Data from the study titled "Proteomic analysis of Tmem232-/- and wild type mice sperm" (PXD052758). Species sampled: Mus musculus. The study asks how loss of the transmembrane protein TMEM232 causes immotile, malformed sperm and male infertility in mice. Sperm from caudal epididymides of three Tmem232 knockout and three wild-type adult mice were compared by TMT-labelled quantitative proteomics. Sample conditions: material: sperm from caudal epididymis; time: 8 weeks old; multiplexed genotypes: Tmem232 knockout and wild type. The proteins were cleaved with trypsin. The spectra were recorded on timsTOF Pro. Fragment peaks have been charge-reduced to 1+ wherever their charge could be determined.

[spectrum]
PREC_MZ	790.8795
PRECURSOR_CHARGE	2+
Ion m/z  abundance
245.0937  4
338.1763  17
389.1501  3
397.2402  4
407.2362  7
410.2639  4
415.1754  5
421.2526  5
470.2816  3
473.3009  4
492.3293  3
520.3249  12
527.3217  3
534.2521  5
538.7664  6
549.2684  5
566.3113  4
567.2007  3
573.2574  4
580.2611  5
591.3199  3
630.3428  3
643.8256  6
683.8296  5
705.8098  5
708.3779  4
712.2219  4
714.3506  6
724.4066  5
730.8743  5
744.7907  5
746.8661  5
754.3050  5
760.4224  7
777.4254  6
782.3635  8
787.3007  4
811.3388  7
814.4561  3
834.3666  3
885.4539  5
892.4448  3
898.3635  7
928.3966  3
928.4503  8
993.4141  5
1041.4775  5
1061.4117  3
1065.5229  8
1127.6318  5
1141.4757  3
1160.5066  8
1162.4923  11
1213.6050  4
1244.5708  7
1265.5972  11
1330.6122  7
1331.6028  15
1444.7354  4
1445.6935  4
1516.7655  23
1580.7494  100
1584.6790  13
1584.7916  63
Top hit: HIGLVYSGM[+15.9949]GPDYR
Reliability: 0.90
Runners-up: n/a
PTMs: oxidation on M9
Molecular formula: C70H105N19O21S
Monoisotopic mass: 1579.7453 Da
Cleavages seen: 7 of 13
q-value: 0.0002
Source protein: Proteasome subunit alpha type-2 (Psma2, P49722)
Protein positions: 71-84
Protein's organism: Mus musculus
Order not fixed by the main ion series: H1-I2, G3-L4, M9-D12, Y13-R14
Identified fragments: 338.1763 [y2], 754.3050 [y6], 811.3388 [y7], 898.3635 [y8], 1160.5066 [y10], 1330.6122 [y12], 421.2526 [b4], 520.3249 [b5], 834.3666 [y8-CH4SO], 492.3293 [a5], 782.3635 [precursor-NH3++], 1580.7494 [precursor]